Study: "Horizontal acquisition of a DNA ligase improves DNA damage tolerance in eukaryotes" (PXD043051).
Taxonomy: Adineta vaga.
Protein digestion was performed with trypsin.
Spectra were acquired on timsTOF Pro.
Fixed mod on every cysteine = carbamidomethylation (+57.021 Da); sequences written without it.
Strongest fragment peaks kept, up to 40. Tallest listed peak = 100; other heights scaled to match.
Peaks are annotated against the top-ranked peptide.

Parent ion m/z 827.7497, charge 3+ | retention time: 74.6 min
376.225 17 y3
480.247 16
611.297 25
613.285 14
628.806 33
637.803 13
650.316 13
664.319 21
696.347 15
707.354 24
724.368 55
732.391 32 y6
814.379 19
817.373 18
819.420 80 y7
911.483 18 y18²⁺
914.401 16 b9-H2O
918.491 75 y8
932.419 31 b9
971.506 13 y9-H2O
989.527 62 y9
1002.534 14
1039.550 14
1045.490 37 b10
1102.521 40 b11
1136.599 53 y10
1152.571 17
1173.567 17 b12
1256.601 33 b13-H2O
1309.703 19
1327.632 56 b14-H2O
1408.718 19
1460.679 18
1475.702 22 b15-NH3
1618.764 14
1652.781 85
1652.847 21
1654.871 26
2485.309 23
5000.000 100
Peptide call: MTLEGQASNIGATAFAVSNIETQK, fairly confident
Elemental formula: C105H173N29O38S | Monoisotopic mass: 2480.2217 Da | Mass error: +2.2 ppm | Backbone bonds with an ion: 11 of 23 | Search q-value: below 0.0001 | Observed mass: 2480.227 Da